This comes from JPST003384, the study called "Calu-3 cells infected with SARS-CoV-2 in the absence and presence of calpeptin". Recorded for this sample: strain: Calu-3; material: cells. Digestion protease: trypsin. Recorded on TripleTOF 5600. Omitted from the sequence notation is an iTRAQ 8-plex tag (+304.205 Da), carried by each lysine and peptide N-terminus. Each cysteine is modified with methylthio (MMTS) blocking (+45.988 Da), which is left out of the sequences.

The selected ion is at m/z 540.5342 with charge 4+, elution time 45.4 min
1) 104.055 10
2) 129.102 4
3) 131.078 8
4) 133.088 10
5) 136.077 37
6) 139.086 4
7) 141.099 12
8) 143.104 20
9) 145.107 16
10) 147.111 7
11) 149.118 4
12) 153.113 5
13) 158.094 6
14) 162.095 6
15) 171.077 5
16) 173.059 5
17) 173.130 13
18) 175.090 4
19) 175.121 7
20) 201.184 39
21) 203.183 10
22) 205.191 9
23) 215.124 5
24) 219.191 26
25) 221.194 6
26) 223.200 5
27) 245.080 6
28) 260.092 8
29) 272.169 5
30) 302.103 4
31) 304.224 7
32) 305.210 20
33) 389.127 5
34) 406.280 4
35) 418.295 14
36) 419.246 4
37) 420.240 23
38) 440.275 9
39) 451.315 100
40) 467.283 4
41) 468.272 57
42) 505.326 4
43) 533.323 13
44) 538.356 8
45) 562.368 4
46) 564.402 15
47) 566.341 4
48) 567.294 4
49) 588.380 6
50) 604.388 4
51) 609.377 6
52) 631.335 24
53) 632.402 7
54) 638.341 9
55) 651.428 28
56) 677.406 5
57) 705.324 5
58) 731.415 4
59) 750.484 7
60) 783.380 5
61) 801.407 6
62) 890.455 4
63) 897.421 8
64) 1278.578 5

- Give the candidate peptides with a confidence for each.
  1. YYTSASGDEMVSLK: 0.99

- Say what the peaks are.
  451.315 [y1], 468.272 [b1], 136.077 [immonium Y], 651.428 [y3], 631.335 [b2], 305.210 [cleaved tag], 564.402 [y2], 104.055 [immonium M], 440.275 [a1], 750.484 [y4], 801.407 [b4-18], 1278.578 [b9], 389.127 [int(SGDE)], 890.455 [b5]

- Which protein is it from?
  Heat shock protein HSP 90-alpha (HSP90AA1, P07900), residues 465 to 478.

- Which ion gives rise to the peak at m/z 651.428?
  The m/z 651.428 peak is y3, meaning the last 3 residues (SLK), charge 1+.

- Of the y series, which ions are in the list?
  y1, y2, y3 and y4.